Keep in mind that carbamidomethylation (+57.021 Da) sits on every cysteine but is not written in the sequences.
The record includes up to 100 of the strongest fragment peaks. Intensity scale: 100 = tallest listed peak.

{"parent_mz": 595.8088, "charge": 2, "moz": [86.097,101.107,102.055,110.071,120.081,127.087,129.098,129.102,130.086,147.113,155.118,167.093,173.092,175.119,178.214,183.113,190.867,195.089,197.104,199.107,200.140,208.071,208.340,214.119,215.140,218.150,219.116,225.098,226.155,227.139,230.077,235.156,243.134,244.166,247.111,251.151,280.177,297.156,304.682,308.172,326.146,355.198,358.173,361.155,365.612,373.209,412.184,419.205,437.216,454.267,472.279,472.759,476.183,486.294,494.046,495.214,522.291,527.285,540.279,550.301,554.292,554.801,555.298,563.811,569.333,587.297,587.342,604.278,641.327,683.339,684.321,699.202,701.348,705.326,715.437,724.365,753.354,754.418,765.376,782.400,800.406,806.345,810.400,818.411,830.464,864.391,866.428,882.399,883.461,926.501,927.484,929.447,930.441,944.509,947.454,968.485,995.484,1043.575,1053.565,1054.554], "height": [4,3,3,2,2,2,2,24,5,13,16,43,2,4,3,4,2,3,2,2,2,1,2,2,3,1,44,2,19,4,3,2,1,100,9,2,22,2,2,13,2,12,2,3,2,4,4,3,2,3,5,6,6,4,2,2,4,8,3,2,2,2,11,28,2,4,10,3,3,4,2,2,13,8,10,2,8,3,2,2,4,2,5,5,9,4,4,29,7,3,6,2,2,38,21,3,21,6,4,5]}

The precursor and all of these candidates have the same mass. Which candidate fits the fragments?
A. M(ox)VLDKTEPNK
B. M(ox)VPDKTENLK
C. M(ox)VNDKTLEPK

M(ox)VNDKTLEPK, option C. How many b and y ions match? 7 for A, 7 for B and 18 for C.

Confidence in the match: almost certain
Fragment annotation:
imm(L/I) 86.097
imm(K) 101.107
imm(E) 102.055
y1-H2O 129.102
y1-NH3 130.086
y1 147.113
b2-CH4SO 183.113
int VN 214.119
int TL 215.140
a2 219.116
y2-H2O 226.155
y2-NH3 227.139
int ND 230.077
int LE 243.134
y2 244.166
b2 247.111
b3-CH4SO 297.156
y3-H2O 355.198
int NDK 358.173
b3 361.155
y3 373.209
b4-CH4SO 412.184
int KTLE 472.279
y8++ 472.759
b4 476.183
y4 486.294
y9++ 522.291
b5-CH4SO 540.279
parent-CH4SO++ 563.811
y5-H2O 569.333
parent-NH3++ 587.297
y5 587.342
b5 604.278
b6-CH4SO 641.327
b6 705.326
y6 715.437
b7-CH4SO 754.418
b7-H2O 800.406
b7 818.411
y7 830.464
b8-CH4SO 883.461
y8-H2O 926.501
y8-NH3 927.484
b8-H2O 929.447
b8-H2O iso1 930.441
y8 944.509
b8 947.454
y9 1043.575